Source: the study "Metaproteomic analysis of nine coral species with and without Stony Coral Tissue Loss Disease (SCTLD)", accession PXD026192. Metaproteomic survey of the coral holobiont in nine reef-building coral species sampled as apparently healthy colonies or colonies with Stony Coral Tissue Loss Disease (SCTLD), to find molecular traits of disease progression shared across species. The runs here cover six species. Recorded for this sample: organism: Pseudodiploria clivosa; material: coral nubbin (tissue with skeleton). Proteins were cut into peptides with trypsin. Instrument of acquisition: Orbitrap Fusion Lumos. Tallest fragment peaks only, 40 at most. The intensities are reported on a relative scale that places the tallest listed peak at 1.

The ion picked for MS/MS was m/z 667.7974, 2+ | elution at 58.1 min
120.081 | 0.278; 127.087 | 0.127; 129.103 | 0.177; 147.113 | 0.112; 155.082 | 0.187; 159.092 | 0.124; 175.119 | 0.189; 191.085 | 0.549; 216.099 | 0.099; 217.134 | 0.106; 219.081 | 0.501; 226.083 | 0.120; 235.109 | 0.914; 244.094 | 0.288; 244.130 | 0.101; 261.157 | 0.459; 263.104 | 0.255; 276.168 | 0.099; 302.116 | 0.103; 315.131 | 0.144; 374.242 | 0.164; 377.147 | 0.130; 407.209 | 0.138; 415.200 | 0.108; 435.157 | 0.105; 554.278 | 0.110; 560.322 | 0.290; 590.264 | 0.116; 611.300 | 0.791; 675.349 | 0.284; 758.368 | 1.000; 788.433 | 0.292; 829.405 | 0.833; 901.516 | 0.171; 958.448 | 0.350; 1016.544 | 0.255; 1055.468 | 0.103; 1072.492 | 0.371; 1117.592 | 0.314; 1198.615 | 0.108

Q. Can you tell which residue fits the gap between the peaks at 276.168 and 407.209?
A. The spacing comes out at 131.041. That corresponds to methionine (M), residue mass 131.040.

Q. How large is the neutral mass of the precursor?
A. Using (m/z − 1.00728) × 2, the mass is 1333.580 Da.

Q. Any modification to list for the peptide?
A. Yes. The peptide carries the following: deamidation on Q4.

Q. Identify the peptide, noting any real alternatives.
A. DFNQ[Deamidated]AFGFMTR
Probability correct: 0.99

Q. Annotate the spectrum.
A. 120.081 imm(F); 175.119 y1; 216.099 int(NQ[Deamidated]-CO); 235.109 a2; 244.094 int(NQ[Deamidated]); 263.104 b2; 276.168 y2; 315.131 int(NQ[Deamidated]A); 377.147 b3; 407.209 y3; 554.278 y4; 611.300 y5; 758.368 y6; 829.405 y7; 958.448 y8; 1055.468 y9-NH3; 1072.492 y9

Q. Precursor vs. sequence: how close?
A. Using the theoretical m/z of 667.7953, one obtains an error of +3.1 ppm.